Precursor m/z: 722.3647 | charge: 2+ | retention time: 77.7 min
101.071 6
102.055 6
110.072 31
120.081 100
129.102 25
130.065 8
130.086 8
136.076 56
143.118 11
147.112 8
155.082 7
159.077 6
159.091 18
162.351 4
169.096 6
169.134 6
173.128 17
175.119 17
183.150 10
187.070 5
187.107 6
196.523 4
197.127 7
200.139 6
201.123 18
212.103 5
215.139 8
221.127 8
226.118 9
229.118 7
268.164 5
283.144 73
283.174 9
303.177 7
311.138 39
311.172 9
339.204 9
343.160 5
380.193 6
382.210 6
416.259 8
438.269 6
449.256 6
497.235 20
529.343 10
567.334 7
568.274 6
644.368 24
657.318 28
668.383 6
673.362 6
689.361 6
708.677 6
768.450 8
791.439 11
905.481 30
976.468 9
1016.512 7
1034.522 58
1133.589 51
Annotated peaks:
mz,ion
175.119,y1 +R
303.177,y2 +Q
416.259,y3 +L
529.343,y4 +I
644.368,y5 +D
791.439,y6 +F
905.481,y7 +N
1034.522,y8 +E
1133.589,y9 +V
311.138,b2 +FY
1016.512,y8-H2O
283.144,a2
382.210,a3
201.123,internal VE-CO
229.118,internal VE
343.160,internal VEN
101.071,immonium Q
102.055,immonium E
120.081,immonium F
136.076,immonium Y
Hits: {"FYVENFDILQR": "99%"}
Modified residues: none
Formula: C68H98N16O19
Share of listed intensity explained: 59%
Cleavages seen: 9 of 10
Order not fixed by the main ion series: F1-Y2

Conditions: The sample was sourced from Homo sapiens. Sample conditions: material: lung tissue; clinical group: adjacent non-malignant lung tissue; method: nanoLC-MS/MS, Q Exactive Plus, data-dependent, label-free. Frag. method: HCD.